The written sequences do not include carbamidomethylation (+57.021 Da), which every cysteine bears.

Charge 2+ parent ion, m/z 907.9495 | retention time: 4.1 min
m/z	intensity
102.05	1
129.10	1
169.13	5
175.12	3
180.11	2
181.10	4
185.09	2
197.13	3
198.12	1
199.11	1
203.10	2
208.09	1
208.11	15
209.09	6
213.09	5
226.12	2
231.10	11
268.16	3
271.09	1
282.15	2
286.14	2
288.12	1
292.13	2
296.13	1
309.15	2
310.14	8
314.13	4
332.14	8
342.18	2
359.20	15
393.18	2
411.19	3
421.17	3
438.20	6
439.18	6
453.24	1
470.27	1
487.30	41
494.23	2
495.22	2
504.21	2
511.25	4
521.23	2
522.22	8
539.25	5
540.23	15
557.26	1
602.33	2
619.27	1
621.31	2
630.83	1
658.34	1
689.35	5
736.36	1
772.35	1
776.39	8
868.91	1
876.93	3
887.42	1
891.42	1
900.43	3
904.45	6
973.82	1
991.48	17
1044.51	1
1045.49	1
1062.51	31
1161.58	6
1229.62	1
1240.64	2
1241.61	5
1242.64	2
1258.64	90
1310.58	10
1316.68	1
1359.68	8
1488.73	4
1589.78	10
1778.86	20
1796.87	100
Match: QPTETPVASQSSDKPSR - 0.99
Modifications: none
Molecular formula: C74H123N23O30
Theoretical neutral mass: 1813.8806 Da
Mass error: +2.1 ppm
Share of listed intensity explained: 68%
Bonds covered: 14 of 16
Stretches of unproven order: Q1-P2, P15-S16
Peak assignments: {"y1 +R": 175.12, "y3 +PS": 359.20, "y4 +K": 487.30, "y5 +D": 602.33, "y6 +S": 689.35, "y7 +S": 776.39, "y8 +Q": 904.45, "y9 +S": 991.48, "y10 +A": 1062.51, "y11 +V": 1161.58, "y12 +P": 1258.64, "y13 +T": 1359.68, "y14 +E": 1488.73, "y15 +T": 1589.78, "b2 +QP": 226.12, "b5 +TET": 557.26, "y3-17": 342.18, "y4-17": 470.27, "y8-17": 887.42, "y10-18": 1044.51, "y10-17": 1045.49, "y12-18": 1240.64, "y12-17": 1241.61, "y12-17^2+": 621.31, "b2-18": 208.11, "b2-17": 209.09, "b3-18": 309.15, "b3-17": 310.14, "b4-18": 438.20, "b4-17": 439.18, "b5-18": 539.25, "b5-17": 540.23, "b7-17": 736.36, "b13-18": 1310.58, "a2": 198.12, "internal PV-28": 169.13, "internal PT-18": 181.10, "internal PS": 185.09, "internal PV": 197.13, "internal PT": 199.11, "internal TE-28": 203.10, "internal TE-18": 213.09, "internal TE": 231.10, "internal PVA": 268.16, "internal TET-18": 314.13, "internal TET": 332.14, "Imm-E": 102.05}

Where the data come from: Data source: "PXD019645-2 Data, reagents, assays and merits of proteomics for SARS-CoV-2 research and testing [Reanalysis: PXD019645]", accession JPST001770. Peptides were produced with trypsin as the protease. MS used: Orbitrap Fusion Lumos.